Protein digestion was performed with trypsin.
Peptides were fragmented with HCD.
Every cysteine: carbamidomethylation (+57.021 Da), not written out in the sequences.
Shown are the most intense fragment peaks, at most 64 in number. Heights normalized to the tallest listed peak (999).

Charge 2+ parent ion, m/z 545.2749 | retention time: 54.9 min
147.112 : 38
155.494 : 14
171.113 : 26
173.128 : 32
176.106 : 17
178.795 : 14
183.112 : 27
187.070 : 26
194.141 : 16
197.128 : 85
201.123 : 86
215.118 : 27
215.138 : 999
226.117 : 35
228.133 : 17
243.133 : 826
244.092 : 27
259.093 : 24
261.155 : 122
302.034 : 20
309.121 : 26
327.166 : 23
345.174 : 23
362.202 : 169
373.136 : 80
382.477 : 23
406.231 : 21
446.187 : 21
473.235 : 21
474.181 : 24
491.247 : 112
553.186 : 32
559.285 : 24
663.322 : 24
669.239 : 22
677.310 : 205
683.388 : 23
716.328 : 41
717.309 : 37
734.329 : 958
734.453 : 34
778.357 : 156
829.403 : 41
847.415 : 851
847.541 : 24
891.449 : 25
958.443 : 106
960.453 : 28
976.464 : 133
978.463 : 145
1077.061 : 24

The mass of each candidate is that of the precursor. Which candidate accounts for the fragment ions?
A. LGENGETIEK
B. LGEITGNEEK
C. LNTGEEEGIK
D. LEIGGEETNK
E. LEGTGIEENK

D, peptide LEIGGEETNK. Matched b and y ions per candidate: 3 for A, 4 for B, 3 for C, 10 for D and 7 for E.

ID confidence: near certain
Annotated peaks: {"147.112": "y1", "171.113": "IG internal", "187.070": "GE internal", "215.138": "a2", "228.133": "IGG internal", "243.133": "b2", "244.092": "GGE internal", "259.093": "EE internal", "261.155": "y2", "345.174": "y3-17", "362.202": "y3", "373.136": "GGEE internal", "473.235": "y4-18", "474.181": "EETN internal", "491.247": "y4", "677.310": "y6", "716.328": "y7-18", "717.309": "y7-17", "734.329": "y7", "829.403": "b8", "847.415": "y8", "958.443": "y9-18", "976.464": "y9"}